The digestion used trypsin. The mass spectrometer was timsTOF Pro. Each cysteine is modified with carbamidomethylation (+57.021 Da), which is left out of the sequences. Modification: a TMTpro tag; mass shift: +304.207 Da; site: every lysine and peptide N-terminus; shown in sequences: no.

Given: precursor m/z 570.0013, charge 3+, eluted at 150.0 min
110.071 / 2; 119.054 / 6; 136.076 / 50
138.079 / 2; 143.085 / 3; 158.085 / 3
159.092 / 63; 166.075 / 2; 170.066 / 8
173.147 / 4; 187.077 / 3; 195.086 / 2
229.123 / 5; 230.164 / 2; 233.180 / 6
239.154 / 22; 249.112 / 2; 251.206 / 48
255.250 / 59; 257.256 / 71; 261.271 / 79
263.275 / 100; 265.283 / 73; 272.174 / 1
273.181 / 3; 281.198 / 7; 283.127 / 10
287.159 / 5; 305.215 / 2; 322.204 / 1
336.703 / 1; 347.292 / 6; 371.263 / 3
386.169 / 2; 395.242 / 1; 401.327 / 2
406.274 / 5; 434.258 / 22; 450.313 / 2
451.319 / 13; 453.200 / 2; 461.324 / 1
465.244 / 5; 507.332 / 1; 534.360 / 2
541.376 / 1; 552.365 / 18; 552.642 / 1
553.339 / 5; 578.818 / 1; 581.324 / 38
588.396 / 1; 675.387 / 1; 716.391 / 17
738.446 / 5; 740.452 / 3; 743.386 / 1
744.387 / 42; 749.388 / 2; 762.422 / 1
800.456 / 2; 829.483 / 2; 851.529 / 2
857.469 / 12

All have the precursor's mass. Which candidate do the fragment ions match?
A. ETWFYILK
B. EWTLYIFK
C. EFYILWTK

Selected: C, EFYILWTK. Per candidate, the matched b and y ions number 2 for A, 2 for B and 8 for C.

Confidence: 99%
Peak labels:
* 136.076 = imm. Y
* 159.092 = imm. W
* 305.215 = tag ion
* 434.258 = b1
* 451.319 = y1
* 534.360 = y2-H2O
* 552.365 = y2
* 581.324 = b2
* 716.391 = a3
* 738.446 = y3
* 744.387 = b3
* 851.529 = y4
* 857.469 = b4